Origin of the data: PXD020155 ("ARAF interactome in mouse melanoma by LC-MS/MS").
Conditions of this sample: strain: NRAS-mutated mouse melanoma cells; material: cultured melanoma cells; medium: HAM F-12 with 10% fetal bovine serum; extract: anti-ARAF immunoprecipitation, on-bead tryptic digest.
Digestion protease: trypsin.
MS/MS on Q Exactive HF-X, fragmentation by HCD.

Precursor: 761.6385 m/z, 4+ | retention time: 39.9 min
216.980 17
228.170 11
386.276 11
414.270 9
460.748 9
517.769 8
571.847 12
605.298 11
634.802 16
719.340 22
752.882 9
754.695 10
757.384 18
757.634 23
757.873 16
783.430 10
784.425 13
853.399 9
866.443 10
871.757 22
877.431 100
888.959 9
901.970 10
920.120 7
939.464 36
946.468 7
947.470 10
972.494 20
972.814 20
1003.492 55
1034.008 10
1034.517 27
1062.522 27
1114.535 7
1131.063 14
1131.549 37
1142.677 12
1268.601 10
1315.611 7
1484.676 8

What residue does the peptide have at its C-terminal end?
R, arginine.

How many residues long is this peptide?
Residues: 31.

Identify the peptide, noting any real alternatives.
KVSVPSGQHGGPTTLLSEHQGGGLNTGANSR (almost certain)

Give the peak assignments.
* 228.170 = b2
* 386.276 = a4
* 414.270 = b4
* 460.748 = b9^2
* 517.769 = b11^2
* 605.298 = y6
* 634.802 = y13^2
* 719.340 = y7
* 757.384 = parent-17^4
* 757.634 = parent-17^4 iso1
* 783.430 = b8
* 866.443 = b27^3
* 877.431 = y27^3
* 939.464 = y29^3
* 946.468 = y10
* 972.494 = y30^3
* 1003.492 = y11
* 1034.008 = y21^2
* 1034.517 = b11
* 1062.522 = y22^2
* 1114.535 = y12-17
* 1131.063 = y23^2
* 1131.549 = y12
* 1268.601 = y13
* 1315.611 = y27^2
* 1484.676 = y15

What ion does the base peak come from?
m/z 877.431 = y27^3; the last 27 residues (PSGQHGGPTTLLSEHQGGGLNTGANSR), charge 3+.

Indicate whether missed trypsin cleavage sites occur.
1 missed, following K1.

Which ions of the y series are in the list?
y6, y7, y10, y11, y12, y13, y15, y21, y22, y23, y27, y29 and y30.

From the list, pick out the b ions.
b2, b4, b8, b9, b11 and b27.